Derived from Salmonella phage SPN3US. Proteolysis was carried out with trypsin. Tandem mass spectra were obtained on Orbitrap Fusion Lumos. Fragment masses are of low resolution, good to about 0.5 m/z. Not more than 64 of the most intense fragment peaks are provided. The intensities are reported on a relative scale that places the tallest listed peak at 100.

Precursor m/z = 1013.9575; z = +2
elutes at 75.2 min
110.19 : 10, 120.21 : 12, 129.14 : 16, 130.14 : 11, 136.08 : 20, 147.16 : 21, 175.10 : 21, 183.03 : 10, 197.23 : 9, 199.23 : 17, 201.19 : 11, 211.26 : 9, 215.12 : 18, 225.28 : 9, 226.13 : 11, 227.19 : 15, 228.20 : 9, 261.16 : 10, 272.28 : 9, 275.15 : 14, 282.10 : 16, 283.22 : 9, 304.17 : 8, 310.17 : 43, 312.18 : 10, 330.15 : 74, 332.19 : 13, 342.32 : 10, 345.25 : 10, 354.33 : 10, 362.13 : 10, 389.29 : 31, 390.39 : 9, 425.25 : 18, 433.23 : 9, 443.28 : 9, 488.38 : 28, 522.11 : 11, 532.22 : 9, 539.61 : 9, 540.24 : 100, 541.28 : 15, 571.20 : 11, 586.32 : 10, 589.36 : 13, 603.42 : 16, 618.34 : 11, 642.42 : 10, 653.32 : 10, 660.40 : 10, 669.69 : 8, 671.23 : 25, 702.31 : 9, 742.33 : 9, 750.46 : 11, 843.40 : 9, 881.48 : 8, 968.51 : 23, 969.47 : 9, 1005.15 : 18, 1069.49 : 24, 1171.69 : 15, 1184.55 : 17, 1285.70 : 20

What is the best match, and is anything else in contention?
(pyro)-QVVDDMATDTSMFDVNKK (99%)

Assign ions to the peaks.
147.16 is y1, 275.15 is y2, 389.29 is y3, 488.38 is y4, 603.42 is y5, 750.46 is y6, 881.48 is y7, 968.51 is y8, 1069.49 is y9, 1184.55 is y10, 1285.70 is y11, 211.26 is b2, 310.17 is b3, 425.25 is b4, 540.24 is b5, 671.23 is b6, 742.33 is b7, 843.40 is b8, 129.14 is y1-H2O, 586.32 is y5-NH3, 653.32 is b6-H2O, 282.10 is a3, 1005.15 is p-H2O^2, 120.21 is immonium F, 390.39 is y3 13C, 541.28 is b5 13C, 969.47 is y8 13C

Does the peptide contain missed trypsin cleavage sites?
1 left uncut: after K17.